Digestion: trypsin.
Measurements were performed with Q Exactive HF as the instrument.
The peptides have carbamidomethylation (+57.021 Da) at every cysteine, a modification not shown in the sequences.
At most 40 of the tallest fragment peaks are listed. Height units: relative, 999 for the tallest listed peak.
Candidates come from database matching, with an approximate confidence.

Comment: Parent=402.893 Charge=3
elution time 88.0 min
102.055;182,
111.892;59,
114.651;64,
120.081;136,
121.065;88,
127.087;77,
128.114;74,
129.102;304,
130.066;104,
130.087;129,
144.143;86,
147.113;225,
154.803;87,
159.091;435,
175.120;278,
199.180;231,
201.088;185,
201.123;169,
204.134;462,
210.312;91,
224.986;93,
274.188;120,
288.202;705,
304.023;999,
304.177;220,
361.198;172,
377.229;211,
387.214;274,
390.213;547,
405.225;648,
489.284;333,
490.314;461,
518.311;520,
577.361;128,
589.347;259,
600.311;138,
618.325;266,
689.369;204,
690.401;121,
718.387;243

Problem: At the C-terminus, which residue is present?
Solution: Residue: lysine (K).

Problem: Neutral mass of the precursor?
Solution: Neutral mass = 3 × (m/z − 1.00728) = 1205.657 Da.

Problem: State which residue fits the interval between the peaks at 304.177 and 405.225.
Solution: Observed difference: 101.048. Matching residue: threonine (T). Residue mass: 101.048.

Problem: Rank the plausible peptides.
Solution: RFTLAEVWGK
Estimated confidence: 99%
Next best: none

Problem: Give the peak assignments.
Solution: 147.113 y1, 204.134 y2, 390.213 y3, 489.284 y4, 618.325 y5, 689.369 y6, 304.177 b2, 405.225 b3, 518.311 b4, 589.347 b5, 718.387 b6, 129.102 y1-H2O, 130.087 y1-NH3, 600.311 y5-H2O, 387.214 b3-H2O, 377.229 a3, 490.314 a4, 201.088 AE internal, 102.055 Imm-E, 120.081 Imm-F, 159.091 Imm-W

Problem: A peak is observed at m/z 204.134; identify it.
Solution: Peak m/z 204.134 -> y2: the last 2 residues (GK), charge 1+.

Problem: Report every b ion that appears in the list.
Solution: b2, b3, b4, b5 and b6.

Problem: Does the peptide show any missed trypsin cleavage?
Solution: It contains 1, located after R1.